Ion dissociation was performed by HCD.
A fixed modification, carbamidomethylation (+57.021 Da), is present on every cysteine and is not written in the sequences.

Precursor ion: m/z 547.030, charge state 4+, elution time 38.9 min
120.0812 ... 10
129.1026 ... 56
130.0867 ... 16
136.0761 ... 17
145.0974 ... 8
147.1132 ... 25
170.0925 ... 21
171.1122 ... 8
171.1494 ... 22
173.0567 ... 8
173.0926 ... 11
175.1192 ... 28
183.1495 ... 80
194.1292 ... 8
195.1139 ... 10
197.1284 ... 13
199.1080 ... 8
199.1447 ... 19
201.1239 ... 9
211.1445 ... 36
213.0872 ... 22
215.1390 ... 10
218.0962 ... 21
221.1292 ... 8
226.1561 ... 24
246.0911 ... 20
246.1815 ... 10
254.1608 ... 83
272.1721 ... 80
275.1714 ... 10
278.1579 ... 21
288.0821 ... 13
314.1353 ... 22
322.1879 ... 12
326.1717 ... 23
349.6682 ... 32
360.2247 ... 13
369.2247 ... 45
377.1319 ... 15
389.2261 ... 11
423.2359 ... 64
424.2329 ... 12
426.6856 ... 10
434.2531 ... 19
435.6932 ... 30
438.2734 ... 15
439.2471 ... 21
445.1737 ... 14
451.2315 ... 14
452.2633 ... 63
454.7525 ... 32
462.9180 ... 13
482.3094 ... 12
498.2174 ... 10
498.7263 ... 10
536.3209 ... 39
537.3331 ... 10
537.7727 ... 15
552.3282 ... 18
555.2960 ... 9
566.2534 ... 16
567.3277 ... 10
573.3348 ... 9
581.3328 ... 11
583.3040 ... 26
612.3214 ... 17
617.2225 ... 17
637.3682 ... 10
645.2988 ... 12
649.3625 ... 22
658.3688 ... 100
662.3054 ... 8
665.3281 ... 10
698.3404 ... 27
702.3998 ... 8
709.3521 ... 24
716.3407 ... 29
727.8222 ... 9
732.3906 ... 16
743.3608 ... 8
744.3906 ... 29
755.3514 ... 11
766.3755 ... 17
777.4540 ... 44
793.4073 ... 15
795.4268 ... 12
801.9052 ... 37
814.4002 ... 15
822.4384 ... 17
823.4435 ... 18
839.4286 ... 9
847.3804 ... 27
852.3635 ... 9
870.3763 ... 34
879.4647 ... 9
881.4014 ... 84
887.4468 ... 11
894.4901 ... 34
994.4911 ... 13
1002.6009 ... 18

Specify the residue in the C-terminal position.
Lysine, K.

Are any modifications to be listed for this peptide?
No modifications to list.

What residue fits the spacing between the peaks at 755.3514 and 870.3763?
The difference is 115.0249, which corresponds to aspartate (D), residue mass 115.0269.

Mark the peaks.
| m/z | ion |
|---|---|
| 147.1132 | y1 +K |
| 246.1815 | y2 +V |
| 581.3328 | y5 +SFT |
| 777.4540 | y7 +PV |
| 389.2261 | y7++ |
| 1002.6009 | y9 +PK |
| 552.3282 | y10++ +T |
| 658.3688 | y12++ +PD |
| 439.2471 | y12+++ |
| 744.3906 | y14++ +GD |
| 801.9052 | y15++ +D |
| 254.1608 | b2 +PR |
| 452.2633 | b4 +PT |
| 583.3040 | b5 +M |
| 349.6682 | b6++ +D |
| 755.3514 | b7 +G |
| 870.3763 | b8 +D |
| 435.6932 | b8++ |
| 129.1026 | y1-H2O |
| 130.0867 | y1-NH3 |
| 649.3625 | y12-H2O++ |
| 434.2531 | b4-H2O |
| 852.3635 | b8-H2O |
| 426.6856 | b8-H2O++ |
| 288.0821 | int(DGD) |
| 314.1353 | int(PDT) |
| 445.1737 | int(PTMD) |
| 617.2225 | int(PTMDGD) |
| 120.0812 | F immonium |

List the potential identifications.
PRPTMDGDPDTPKPVSFTVK - 99%

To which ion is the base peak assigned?
The annotation at m/z 658.3688 is y12++, which stands for the last 12 residues (PDTPKPVSFTVK), charge 2+.